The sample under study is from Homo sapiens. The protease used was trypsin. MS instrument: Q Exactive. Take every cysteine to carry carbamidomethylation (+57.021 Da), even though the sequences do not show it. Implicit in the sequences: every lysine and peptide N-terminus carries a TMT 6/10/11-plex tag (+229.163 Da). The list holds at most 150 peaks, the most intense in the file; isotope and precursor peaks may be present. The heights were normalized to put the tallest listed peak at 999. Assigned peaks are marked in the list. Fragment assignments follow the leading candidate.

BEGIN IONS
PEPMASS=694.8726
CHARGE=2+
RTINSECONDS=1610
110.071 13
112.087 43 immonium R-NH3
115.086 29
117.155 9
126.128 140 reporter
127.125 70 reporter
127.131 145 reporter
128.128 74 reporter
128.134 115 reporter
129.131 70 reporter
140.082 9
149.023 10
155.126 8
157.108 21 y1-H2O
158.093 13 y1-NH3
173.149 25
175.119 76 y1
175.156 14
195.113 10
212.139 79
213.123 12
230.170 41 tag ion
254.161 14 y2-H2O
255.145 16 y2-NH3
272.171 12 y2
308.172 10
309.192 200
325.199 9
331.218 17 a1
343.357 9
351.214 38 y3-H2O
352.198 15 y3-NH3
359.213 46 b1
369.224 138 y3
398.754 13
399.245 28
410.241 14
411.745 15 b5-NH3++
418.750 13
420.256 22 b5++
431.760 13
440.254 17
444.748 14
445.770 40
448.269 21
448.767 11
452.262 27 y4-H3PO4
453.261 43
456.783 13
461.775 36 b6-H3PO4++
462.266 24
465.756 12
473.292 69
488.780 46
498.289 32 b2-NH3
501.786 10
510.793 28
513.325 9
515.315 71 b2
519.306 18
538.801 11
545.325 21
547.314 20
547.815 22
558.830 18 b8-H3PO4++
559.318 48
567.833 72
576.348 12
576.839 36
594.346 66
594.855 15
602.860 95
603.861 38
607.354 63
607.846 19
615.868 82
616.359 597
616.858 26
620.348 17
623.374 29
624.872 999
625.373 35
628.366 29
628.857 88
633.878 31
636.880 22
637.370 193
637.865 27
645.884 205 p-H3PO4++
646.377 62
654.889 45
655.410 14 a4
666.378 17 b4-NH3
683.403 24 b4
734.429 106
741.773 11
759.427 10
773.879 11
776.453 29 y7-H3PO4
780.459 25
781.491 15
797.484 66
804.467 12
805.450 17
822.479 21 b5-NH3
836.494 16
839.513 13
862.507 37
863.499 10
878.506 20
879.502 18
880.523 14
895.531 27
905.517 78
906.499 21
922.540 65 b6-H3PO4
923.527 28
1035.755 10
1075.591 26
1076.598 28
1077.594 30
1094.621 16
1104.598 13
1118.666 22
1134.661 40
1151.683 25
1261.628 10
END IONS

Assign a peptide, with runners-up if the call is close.
  ERPART[Phospho]PPR - 0.99

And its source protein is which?
Zinc finger CCCH domain-containing protein 18 (ZC3H18, Q86VM9), residues 672 to 680.

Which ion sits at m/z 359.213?
The signal at m/z 359.213 is annotated b1: the first residue (E), charge 1+.